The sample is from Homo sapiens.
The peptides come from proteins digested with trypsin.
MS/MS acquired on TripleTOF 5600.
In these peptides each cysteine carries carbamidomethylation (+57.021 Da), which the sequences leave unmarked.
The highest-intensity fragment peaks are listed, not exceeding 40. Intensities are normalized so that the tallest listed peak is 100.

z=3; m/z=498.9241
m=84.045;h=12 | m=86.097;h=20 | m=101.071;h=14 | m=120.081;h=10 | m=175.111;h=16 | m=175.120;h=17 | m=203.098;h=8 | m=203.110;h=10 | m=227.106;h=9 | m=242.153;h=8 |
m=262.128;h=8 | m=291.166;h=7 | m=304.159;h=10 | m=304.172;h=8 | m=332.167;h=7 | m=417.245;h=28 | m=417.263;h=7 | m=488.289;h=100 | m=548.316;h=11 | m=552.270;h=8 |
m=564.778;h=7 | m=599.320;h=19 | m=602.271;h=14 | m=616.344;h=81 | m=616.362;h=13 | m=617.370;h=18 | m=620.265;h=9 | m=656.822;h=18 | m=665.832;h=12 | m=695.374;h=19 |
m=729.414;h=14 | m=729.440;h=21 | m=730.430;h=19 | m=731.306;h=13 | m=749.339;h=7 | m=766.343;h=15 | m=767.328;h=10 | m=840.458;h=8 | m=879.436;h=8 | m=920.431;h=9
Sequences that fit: {"TTFNSSQLQALER": 0.99}
PTMs: none; Elemental formula: C63H103N19O23; Monoisotopic mass: 1493.7474 Da; Backbone bonds with an ion: 6 of 12; Measured neutral mass: 1493.750 Da; Order not shown by the fragments: T1-Q7
Peaks accounted for: 84.045 is imm(E-18), 86.097 is imm(L/I), 101.071 is imm(Q), 120.081 is imm(F), 175.111 is a2, 175.120 is y1, 242.153 is int. QL, 304.159 is y2, 332.167 is b3-18, 417.245 is y3, 488.289 is y4, 564.778 is y10-17(2+), 599.320 is y5-17, 616.344 is y5, 620.265 is b6-18, 729.414 is y6, 766.343 is b7, 840.458 is y7-17, 879.436 is b8